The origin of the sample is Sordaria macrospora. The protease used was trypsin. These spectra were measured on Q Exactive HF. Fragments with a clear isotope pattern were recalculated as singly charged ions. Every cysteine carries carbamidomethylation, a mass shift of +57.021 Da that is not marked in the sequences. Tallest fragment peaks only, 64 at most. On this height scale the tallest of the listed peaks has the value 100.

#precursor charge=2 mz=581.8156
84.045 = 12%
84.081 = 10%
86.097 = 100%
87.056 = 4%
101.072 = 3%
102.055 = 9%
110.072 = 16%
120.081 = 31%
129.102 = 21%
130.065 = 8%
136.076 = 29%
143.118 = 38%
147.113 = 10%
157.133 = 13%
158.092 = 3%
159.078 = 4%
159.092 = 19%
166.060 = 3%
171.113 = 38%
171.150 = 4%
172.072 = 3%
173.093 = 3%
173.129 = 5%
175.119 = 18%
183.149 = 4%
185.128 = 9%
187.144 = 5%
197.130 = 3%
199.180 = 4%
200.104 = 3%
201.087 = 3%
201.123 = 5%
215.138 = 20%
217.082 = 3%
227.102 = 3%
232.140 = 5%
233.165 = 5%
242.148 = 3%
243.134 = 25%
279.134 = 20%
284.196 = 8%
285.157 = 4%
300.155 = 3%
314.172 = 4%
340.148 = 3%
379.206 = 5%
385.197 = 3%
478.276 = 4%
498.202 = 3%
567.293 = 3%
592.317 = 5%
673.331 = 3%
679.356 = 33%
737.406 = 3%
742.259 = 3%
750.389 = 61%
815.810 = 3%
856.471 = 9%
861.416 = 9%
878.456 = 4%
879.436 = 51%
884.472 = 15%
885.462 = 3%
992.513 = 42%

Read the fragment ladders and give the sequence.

Converting the precursor at m/z 581.8156 (2+) to neutral mass gives 1161.617 Da.

Reading the y ions from the C-terminus, with water plus a proton (19.018) as the start:
y1 175.119: +156.101 = R
y2 232.140: +57.021 = G
y3 379.206: +147.066 = F
y4 478.276: +99.070 = V
y5 592.317: +114.041 = N
y6 679.356: +87.039 = S
y7 750.389: +71.033 = A
y8 879.436: +129.047 = E
y9 992.513: +113.077 = L/I
MH+ minus the last y ion: 170.11 = a mass that would fit A + V, or G + L/I

Reading the b ions from the N-terminus, with a proton (1.007) as the start:
b2 171.113: +170.106 = a mass that would fit A + V, or G + L/I
b3 284.196: +113.083 = L/I

Result: (170.106 Da)LEASNVFGR, incomplete where a mass is shown. L = Leu or Ile.

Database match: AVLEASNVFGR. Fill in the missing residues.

- AV: calculated 170.106, observed 170.106
Whole peptide: calculated 1161.614 Da, measured 1161.617.

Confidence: high, 99%
Peak identities: 86.10: L/I immonium; 750.39: y7; 879.44: y8; 992.51: y9; 143.12: a2; 171.11: b2; 679.36: y6; 120.08: F immonium; 243.13: internal-LE; 215.14: internal-LE-CO; 175.12: y1; 84.05: E-H2O immonium; 102.06: E immonium; 861.42: y8-H2O; 284.20: b3; 232.14: y2; 592.32: y5; 379.21: y3; 478.28: y4; 159.08: internal-AS; 314.17: internal-LEA; 87.06: N immonium; 201.09: internal-EA; 158.09: y1-NH3; 173.09: internal-EA-CO